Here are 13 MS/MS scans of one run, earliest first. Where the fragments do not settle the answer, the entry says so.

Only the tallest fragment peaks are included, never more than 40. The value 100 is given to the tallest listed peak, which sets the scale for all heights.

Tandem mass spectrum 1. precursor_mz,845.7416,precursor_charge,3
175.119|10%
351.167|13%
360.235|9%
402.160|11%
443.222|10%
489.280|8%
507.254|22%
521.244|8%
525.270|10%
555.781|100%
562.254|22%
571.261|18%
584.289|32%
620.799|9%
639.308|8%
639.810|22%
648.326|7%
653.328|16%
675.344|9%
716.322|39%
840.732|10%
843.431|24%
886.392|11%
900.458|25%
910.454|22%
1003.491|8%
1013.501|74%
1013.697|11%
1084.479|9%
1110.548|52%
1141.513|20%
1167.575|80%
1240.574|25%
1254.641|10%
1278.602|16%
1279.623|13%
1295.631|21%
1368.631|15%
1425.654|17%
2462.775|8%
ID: GDTGAKGEP[+15.9949]GPTGVQGPP[+15.9949]GPAGEEGKR
Confidence in the match: medium
Measured neutral mass: 2534.203 Da
Assignments: y11(2+) (555.781) | y12 (1167.575) | y10 (1013.501) | y11 (1110.548) | b8 (716.322) | y12(2+) (584.289) | b14 (1240.574) | y9 (900.458) | y8 (843.431) | y10(2+) (507.254) | b13-18(2+) (562.254) | y13-17(2+) (639.810) | y19(2+) (910.454) | y13 (1295.631) | b13 (1141.513) | b13(2+) (571.261) | b16 (1425.654) | y13-17 (1278.602) | b15 (1368.631) | b10 (886.392) | b5 (402.160) | int P[+15.9949]GPTGV (525.270) | y1 (175.119) | b14(2+) (620.799) | y6 (675.344) | y3 (360.235) | b12 (1084.479) | y4 (489.280) | y13-18(2+) (639.308) | y21(2+) (1003.491) | y13(2+) (648.326)

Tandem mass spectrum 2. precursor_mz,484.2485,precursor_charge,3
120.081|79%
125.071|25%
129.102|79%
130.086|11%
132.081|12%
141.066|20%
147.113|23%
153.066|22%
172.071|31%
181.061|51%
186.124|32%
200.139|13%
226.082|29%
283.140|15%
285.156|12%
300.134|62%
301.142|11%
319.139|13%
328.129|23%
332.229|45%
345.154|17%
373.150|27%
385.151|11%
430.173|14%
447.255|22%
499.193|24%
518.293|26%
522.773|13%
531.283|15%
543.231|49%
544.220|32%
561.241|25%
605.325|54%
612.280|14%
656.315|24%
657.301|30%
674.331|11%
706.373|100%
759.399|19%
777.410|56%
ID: [+57.0215]-QGFGNIATSADGKK
Confidence in the match: medium
Measured neutral mass: 1449.724 Da
Assignments: y7 (706.373) | F immonium (120.081) | y1-18 (129.102) | y8 (777.410) | y6 (605.325) | b5-18 (543.231) | y3 (332.229) | int GK (186.124) | b5-17 (544.220) | int GN (172.071) | b6-17 (657.301) | b2-17 (226.082) | b3-17 (373.150) | y5 (518.293) | b5 (561.241) | b6-18 (656.315) | y1 (147.113) | y4 (447.255) | y8-18 (759.399) | y11(2+) (531.283) | b4-17 (430.173) | y11-17(2+) (522.773) | int FGN (319.139) | int GNI (285.156) | b6 (674.331) | y1-17 (130.086)

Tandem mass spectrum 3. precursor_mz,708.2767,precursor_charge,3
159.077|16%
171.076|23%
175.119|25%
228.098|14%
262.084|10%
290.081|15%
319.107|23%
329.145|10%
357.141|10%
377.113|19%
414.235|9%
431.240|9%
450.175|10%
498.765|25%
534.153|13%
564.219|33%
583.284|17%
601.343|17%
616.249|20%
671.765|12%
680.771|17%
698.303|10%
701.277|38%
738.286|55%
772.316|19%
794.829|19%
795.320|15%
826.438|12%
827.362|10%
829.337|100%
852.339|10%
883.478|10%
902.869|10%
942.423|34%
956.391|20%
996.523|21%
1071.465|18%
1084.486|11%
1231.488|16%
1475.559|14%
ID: TGC[+57.0215]TDIN[+0.9840]EC[+57.0215]EIGAHNC[+57.0215]DR
Confidence in the match: high
Measured neutral mass: 2121.808 Da
Assignments: y7 (829.337) | y12(2+) (738.286) | y5 (701.277) | y8 (942.423) | y4 (564.219) | y1 (175.119) | b3 (319.107) | y10(2+) (616.249) | int C[+57.0215]TD (377.113) | y6 (772.316) | y13(2+) (794.829) | y9 (1071.465) | y11(2+) (680.771) | b2 (159.077) | y10 (1231.488) | int EC[+57.0215] (290.081) | y12 (1475.559) | int N[+0.9840]EC[+57.0215]E (534.153) | y11-18(2+) (671.765) | y3 (450.175) | y14(2+) (852.339) | y15(2+) (902.869) | int C[+57.0215]T (262.084)

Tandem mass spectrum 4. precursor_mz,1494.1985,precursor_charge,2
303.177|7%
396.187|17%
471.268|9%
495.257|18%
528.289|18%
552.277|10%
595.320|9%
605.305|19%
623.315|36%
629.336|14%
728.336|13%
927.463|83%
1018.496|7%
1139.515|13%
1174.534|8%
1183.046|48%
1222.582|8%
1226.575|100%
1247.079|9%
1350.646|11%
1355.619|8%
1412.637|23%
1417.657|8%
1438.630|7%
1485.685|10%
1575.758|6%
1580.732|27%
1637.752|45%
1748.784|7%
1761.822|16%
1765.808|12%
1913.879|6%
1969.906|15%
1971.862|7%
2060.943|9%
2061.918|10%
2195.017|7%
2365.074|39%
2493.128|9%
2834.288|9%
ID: GPP[+15.9949]GAVGAP[+15.9949]GPQGFQGPAGEP[+15.9949]GEP[+15.9949]GQTGPAGAR
Confidence in the match: medium
Measured neutral mass: 2986.382 Da
Assignments: y13 (1226.575) | y10 (927.463) | y25(2+) (1183.046) | y18 (1637.752) | y25 (2365.074) | b8 (623.315) | y17 (1580.732) | y15 (1412.637) | b8-18 (605.305) | y6 (528.289) | b6 (495.257) | b5 (396.187) | b20 (1761.822) | y21 (1969.906) | y7 (629.336) | y19 (1765.808) | b15 (1350.646) | b7 (552.277) | parent-17(2+) (1485.685) | y27 (2493.128) | y5 (471.268) | a8 (595.320) | y27(2+) (1247.079) | b23 (2060.943) | y25-17(2+) (1174.534) | y14 (1355.619) | b14 (1222.582) | y19-17 (1748.784) | b12 (1018.496) | y3 (303.177) | y23 (2195.017) | b18 (1575.758) | b22-18 (1913.879)

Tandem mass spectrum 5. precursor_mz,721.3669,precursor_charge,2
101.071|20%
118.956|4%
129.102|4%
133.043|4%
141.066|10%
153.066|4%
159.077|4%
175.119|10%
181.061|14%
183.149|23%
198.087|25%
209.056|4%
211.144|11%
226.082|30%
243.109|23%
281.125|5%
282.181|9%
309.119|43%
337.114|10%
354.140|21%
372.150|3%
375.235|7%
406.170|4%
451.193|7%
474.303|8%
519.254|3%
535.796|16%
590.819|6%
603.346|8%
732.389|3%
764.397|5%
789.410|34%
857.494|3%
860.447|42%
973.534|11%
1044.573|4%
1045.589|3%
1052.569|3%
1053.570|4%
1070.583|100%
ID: [+57.0215]-EGQPLAGEEVSIR
Confidence in the match: low
Next best: E[+57.0215]GQPLAGEEVSIR (very low)
The site of the modification is ambiguous.
Measured neutral mass: 1440.719 Da
Assignments for the first candidate: y10 (1070.583) | y8 (860.447) | y7 (789.410) | b2-18 (226.082) | int PL-28 (183.149) | b3-18 (354.140) | Q immonium (101.071) | y10(2+) (535.796) | int PL (211.144) | y9 (973.534) | y1 (175.119) | int PLA (282.181) | y4 (474.303) | y5 (603.346) | y3 (375.235) | b4-18 (451.193) | y11-18(2+) (590.819) | a1 (159.077) | y10-18 iso1 (1053.570) | y6 (732.389) | b3 (372.150) | y10-18 (1052.569)

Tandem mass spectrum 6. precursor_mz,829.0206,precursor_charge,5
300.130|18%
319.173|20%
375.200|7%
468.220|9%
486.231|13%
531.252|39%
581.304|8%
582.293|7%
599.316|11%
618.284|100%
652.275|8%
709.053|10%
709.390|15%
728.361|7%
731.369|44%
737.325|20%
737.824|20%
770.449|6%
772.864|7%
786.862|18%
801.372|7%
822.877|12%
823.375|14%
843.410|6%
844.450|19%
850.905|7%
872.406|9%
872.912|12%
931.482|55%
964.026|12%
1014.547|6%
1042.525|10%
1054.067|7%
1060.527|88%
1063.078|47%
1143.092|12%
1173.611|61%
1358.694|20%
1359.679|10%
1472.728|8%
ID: [+43.0058]-KPPDAGGC[+57.0215]LHADPDLGVLC[+57.0215]PTGC[+57.0215]QLQDTLLKQERPIK
Confidence in the match: very low
Measured neutral mass: 4140.067 Da
Assignments: y18(2+) (1063.078) | b14(2+) (737.824) | y18(3+) iso1 (709.390) | b16(2+) iso1 (823.375) | b17(2+) iso1 (872.912) | y16(2+) (964.026) | b16(2+) (822.877) | y19(2+) (1143.092) | y18(3+) (709.053) | b17(2+) (872.406) | y18-18(2+) (1054.067) | y6 (770.449) | y17(2+) (1014.547)

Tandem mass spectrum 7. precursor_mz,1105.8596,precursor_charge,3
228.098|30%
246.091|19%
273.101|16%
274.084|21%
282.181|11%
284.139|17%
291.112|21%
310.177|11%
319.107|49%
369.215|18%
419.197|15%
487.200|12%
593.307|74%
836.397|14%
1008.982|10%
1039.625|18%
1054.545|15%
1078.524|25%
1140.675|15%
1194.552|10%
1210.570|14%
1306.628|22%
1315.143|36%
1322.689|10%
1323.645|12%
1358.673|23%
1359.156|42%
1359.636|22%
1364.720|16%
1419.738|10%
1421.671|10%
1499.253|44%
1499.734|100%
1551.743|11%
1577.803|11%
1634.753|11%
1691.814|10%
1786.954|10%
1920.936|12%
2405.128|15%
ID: [+57.0215]-C[+57.0215]TPALSPIWTDRINPDDIDLENEPWYK
Confidence in the match: very low
Measured neutral mass: 3314.557 Da
Assignments: y4 (593.307) | b2 (319.107) | y25(2+) (1499.253) | y21(2+) (1315.143) | y8 (1078.524) | y22(2+) (1358.673) | y10 (1306.628) | a2 (291.112) | int PALS (369.215) | int PW (284.139) | y6 (836.397) | b4 (487.200) | int PAL (282.181) | b13-17 (1551.743) | y2 (310.177) | y11 (1421.671) | y16(2+) (1008.982)

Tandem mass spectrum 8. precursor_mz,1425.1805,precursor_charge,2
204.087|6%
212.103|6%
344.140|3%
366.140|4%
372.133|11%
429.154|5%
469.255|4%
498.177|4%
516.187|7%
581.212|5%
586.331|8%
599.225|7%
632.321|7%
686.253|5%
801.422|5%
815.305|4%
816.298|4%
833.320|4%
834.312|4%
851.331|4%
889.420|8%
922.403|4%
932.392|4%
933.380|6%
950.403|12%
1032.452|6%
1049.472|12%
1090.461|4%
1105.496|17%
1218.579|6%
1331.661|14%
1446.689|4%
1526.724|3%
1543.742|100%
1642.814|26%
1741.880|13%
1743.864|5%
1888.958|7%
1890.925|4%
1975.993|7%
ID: [+57.0215]-VTPNC[+57.0215]GSTSFVVPDLISEQEYFFR
Confidence in the match: medium
Measured neutral mass: 2848.346 Da
Assignments: y12 (1543.742) | y13 (1642.814) | y8 (1105.496) | y10 (1331.661) | y14 (1741.880) | int PNC[+57.0215] (372.133) | y6 (889.420) | y15 (1888.958) | y16 (1975.993) | y4 (632.321) | int PNC[+57.0215]GS (516.187) | y9 (1218.579) | int PN (212.103) | int PNC[+57.0215]G (429.154) | b10-18 (1090.461) | y11 (1446.689) | y3 (469.255) | y12-17 (1526.724)

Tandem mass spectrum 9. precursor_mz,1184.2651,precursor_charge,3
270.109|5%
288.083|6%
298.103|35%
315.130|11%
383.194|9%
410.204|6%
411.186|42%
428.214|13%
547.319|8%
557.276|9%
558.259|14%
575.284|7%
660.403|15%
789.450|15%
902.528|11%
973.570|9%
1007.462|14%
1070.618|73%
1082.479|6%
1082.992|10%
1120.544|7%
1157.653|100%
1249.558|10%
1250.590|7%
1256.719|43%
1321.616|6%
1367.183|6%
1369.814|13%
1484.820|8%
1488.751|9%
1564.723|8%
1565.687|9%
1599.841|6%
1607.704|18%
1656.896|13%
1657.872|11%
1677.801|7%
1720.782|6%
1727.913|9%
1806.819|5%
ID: QE[+57.0215]LFPFGPGHGDLELEAGDDLVSPALELSTALR
Confidence in the match: low
Next best: [+57.0215]-QELFPFGPGHGDLELEAGDDLVSPALELSTALR (very low)
The site of the modification is ambiguous.
Measured neutral mass: 3549.773 Da
Assignments for the first candidate: y11 (1157.653) | y10 (1070.618) | y12 (1256.719) | b3-17 (411.186) | b2-17 (298.103) | y7 (789.450) | y6 (660.403) | b4-17 (558.259) | y13 (1369.814) | y16 (1656.896) | b3 (428.214) | b2 (315.130) | y8 (902.528) | b20-17(2+) (1082.992) | b4-18 (557.276) | y9 (973.570) | y17 (1727.913) | y29(2+) (1488.751) | b14-17 (1564.723) | y5 (547.319) | y14 (1484.820) | b4 (575.284) | b15-17 (1677.801) | b12-18 (1321.616) | y15 (1599.841) | b3-18 (410.204) | b20-18(2+) (1082.479) | int GDD (288.083) | b16-17 (1806.819)

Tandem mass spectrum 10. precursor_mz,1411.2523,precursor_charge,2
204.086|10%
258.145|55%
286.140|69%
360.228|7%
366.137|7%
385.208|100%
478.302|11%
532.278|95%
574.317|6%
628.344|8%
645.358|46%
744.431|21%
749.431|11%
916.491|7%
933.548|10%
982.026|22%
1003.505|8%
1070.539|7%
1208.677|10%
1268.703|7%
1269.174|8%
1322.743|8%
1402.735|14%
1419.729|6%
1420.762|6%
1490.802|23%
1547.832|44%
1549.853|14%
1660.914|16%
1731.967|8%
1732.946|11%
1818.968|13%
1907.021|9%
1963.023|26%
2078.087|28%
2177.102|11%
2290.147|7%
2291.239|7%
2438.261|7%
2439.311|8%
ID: [+57.0215]-DIVFLVDGSSALGPANFQAIRDFIAK
Confidence in the match: medium
Measured neutral mass: 2820.490 Da
Assignments: b3 (385.208) | b4 (532.278) | b2 (286.140) | a2 (258.145) | b5 (645.358) | y14 (1547.832) | y20 (2078.087) | y19 (1963.023) | y13 (1490.802) | y19(2+) (982.026) | b6 (744.431) | y15 (1660.914) | parent-17(2+) (1402.735) | y17 (1818.968) | y21 (2177.102) | y6 (749.431) | y4 (478.302) | y8 (933.548) | y10 (1208.677) | y11 (1322.743) | y16 (1731.967) | b9 (1003.505) | int IVF (360.228) | b8 (916.491) | y24(2+) (1268.703)

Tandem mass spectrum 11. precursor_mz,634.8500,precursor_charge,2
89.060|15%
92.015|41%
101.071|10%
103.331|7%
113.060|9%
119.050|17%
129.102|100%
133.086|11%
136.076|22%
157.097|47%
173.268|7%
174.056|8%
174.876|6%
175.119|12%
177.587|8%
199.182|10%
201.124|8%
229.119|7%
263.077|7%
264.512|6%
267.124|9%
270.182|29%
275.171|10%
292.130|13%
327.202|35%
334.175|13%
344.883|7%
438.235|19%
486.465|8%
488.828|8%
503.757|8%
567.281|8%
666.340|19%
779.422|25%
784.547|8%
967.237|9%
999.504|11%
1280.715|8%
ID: [+43.0058]-ILGYIVEYQK
Confidence in the match: fairly high
Measured neutral mass: 1267.685 Da
Assignments: a1 (129.102) | b1 (157.097) | b3 (327.202) | b2 (270.182) | y6 (779.422) | Y immonium (136.076) | y3 (438.235) | y5 (666.340) | int YQ (292.130) | int LGY (334.175) | y8 (999.504) | Q immonium (101.071) | y2 (275.171) | y4 (567.281) | int VE-28 (201.124) | int VE (229.119)

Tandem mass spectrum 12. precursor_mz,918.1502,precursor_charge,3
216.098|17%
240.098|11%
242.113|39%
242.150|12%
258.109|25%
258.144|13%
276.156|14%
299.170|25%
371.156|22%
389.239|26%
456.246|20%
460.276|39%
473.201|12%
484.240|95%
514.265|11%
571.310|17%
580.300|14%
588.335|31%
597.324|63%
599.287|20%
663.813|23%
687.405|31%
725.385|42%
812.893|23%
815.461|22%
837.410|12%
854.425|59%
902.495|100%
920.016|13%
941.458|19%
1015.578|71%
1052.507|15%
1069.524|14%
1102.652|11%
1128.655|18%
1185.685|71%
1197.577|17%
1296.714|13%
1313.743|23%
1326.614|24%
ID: [+57.0215]-SPEILQESQQELQGLLSQVQALEK
Confidence in the match: medium
Measured neutral mass: 2751.429 Da
Assignments: y8 (902.495) | b4 (484.240) | y9 (1015.578) | y11 (1185.685) | b5 (597.324) | b7 (854.425) | b6 (725.385) | b2 (242.113) | y4 (460.276) | y5 (588.335) | y6 (687.405) | y3 (389.239) | int LQG (299.170) | int QE (258.109) | b11 (1326.614) | y12 (1313.743) | b3 (371.156) | y7 (815.461) | a4 (456.246) | b8 (941.458) | y10 (1128.655) | int SQ (216.098) | b10 (1197.577) | y5-17 (571.310) | y2 (276.156) | b9 (1069.524) | y12-17 (1296.714) | y2-18 (258.144) | int QESQ (473.201) | int LQ (242.150) | int QE-18 (240.098)

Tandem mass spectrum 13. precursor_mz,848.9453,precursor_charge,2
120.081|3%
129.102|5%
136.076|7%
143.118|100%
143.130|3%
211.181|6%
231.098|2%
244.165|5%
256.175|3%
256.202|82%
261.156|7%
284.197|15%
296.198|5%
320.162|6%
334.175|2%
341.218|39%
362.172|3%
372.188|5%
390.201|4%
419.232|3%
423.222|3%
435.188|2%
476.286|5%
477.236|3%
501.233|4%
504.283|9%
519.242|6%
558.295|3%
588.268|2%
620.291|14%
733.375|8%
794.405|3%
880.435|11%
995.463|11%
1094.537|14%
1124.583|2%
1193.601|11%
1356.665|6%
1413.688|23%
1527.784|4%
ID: [+57.0215]-IIGYVVDFLTEENK
Confidence in the match: medium
Measured neutral mass: 1695.876 Da
Assignments: a1 (143.118) | a2 (256.202) | b3 (341.218) | y12 (1413.688) | b2 (284.197) | y9 (1094.537) | y5 (620.291) | y8 (995.463) | y7 (880.435) | y10 (1193.601) | b4 (504.283) | y6 (733.375) | y2 (261.156) | Y immonium (136.076) | y4 (519.242) | int GYV (320.162) | y11 (1356.665) | a4 (476.286) | y3-18 (372.188) | y1-18 (129.102) | y3 (390.201) | y4-18 (501.233) | F immonium (120.081) | int VDF (362.172) | int YVVD (477.236) | int GYVV (419.232) | int TE (231.098) | int IGY (334.175)

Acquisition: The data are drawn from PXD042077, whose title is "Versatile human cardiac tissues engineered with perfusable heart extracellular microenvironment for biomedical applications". Organism of origin: Sus scrofa domesticus. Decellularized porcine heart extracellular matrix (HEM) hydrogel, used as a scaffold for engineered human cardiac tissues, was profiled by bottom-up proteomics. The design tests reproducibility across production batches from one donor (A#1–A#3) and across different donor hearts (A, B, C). Sample conditions: material: decellularized heart extracellular matrix hydrogel. Proteolysis: trypsin. How were the spectra acquired? On Q Exactive HF, using HCD.